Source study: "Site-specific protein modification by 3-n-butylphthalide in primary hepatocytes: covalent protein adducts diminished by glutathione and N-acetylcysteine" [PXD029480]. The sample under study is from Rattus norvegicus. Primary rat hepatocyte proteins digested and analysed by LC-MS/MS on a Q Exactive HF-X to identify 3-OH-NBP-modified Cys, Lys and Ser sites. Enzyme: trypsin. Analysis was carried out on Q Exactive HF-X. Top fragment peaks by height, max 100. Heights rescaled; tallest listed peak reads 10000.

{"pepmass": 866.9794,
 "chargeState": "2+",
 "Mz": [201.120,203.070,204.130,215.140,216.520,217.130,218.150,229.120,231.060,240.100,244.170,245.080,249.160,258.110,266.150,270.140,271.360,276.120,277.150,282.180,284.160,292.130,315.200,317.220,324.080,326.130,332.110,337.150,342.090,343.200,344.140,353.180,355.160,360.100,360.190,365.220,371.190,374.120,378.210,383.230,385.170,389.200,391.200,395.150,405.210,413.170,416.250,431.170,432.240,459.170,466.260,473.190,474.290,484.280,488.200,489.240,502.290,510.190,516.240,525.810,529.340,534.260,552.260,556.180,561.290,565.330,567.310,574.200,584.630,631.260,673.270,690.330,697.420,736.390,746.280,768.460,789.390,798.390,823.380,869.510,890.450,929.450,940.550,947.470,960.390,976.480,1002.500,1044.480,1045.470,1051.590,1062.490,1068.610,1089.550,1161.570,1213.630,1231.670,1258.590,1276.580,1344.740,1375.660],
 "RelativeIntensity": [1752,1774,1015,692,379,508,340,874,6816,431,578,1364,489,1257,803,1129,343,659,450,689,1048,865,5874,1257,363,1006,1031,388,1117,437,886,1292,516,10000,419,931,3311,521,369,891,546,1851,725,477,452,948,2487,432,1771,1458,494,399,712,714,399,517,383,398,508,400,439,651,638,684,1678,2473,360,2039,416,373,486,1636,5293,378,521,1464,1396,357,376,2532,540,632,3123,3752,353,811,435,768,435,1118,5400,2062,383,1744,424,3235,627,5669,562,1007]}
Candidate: ISSTLYQATAPALTPAK - almost certain, 99%
Formula: C78H129N19O25 | Calculated monoisotopic mass: 1731.9407 Da | Explained intensity: 36% | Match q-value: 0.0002 | Precursor neutral mass: 1731.944 Da | Residues whose order the peaks leave open: I1-S2, S3-T4, P11-A12, A16-K17
Peak labels:
- b2, 201.120
- y2, 218.150
- int(SST-H2O), 258.110
- b3-H2O, 270.140
- int(SST), 276.120
- int(PAL), 282.180
- y3, 315.200
- b4-H2O, 371.190
- int(PALT), 383.230
- b4, 389.200
- int(LYQ), 405.210
- y4, 416.250
- a5, 474.290
- b5-H2O, 484.280
- b5, 502.290
- y11-H2O++, 525.810
- y5, 529.340
- y7, 697.420
- y8, 768.460
- y9, 869.510
- y10, 940.550
- b9-H2O, 947.470
- y11-NH3, 1051.590
- y11, 1068.610
- y12, 1231.670
- y13, 1344.740